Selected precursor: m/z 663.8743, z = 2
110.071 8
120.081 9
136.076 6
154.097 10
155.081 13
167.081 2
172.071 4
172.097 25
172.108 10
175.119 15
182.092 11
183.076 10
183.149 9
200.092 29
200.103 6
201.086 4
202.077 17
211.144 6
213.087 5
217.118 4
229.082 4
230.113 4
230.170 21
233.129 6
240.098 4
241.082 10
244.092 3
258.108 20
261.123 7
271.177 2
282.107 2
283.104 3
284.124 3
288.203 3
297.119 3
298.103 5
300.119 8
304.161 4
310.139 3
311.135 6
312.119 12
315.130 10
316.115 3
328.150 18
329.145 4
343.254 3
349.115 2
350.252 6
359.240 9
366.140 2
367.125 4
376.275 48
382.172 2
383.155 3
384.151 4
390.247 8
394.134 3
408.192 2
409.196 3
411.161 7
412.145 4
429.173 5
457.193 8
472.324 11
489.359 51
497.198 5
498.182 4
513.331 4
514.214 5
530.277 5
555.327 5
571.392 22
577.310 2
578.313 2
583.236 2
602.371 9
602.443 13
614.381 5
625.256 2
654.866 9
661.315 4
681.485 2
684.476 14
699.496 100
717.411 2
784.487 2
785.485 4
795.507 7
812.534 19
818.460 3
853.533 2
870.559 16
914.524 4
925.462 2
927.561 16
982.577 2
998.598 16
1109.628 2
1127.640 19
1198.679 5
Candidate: QAEADQIVIALR
Posterior probability: 99%
Molecular formula: C57H99N17O19
Calculated mass: 1325.7303 Da
Precursor mass error: +2.8 ppm
Matched intensity: 29%
Backbone bonds with an ion: 11 of 11
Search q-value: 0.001
Precursor neutral mass: 1325.734 Da
Order taken from the database: none
Ion assignments: 175.119 y1; 288.203 y2; 359.240 y3; 472.324 y4; 571.392 y5; 684.476 y6; 812.534 y7; 927.561 y8; 998.598 y9; 1127.640 y10; 1198.679 y11; 200.103 b2; 329.145 b3; 271.177 y2-NH3; 795.507 y7-NH3; 1109.628 y10-H2O; 182.092 b2-H2O; 183.076 b2-NH3; 311.135 b3-H2O; 312.119 b3-NH3; 382.172 b4-H2O; 383.155 b4-NH3; 497.198 b5-H2O; 498.182 b5-NH3; 625.256 b6-H2O; 172.108 a2; 654.866 prec-H2O++; 298.103 internal EAD-H2O; 315.130 internal ADQ; 316.115 internal EAD

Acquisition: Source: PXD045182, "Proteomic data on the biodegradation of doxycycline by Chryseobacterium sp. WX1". The sample comes from Chryseobacterium sp. P567. The sample: strain: WX1; material: cells; time: 24 h; medium: doxycycline degradation medium. The protein sample was treated with trypsin for digestion. Setup: Orbitrap Exploris 480, HCD.